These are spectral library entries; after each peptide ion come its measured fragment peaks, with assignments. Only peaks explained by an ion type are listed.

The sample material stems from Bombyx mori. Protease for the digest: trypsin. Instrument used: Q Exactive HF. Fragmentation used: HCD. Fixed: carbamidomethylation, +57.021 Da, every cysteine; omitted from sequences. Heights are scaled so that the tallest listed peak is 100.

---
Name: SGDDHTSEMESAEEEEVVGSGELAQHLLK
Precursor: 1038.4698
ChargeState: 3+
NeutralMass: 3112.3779
mzs: [1152.643,129.103,1251.716,147.113,1089.384,1376.482,130.087,1095.630,960.340,1247.447,753.271,510.342,1032.464,882.313,388.137,829.296,1763.612,817.794,370.126,260.198,709.439,1350.794,615.226,1176.409,688.753,822.522,1505.527,626.360,579.705]
intensities: [100.0,76.4,58.2,39.4,34.2,26.5,22.9,21.1,20.5,19.8,19.1,18.1,18.0,17.0,17.0,16.1,14.6,14.4,13.6,13.2,12.8,12.7,12.6,12.4,12.3,12.1,12.1,11.6,10.4]
assignment: ["y11","y1-H2O","y12","y1","b10","b13","y1-NH3","y10","b9","b12","b14++","y4","parent-H2O+++","b16++","int(EEE)","b8","b16","b15++","int(EEE-H2O)","y2","y6","y13","b12-H2O++","b11","b13++","y7","b14","y12++","b11-H2O++"]
Confidence in the match: 99%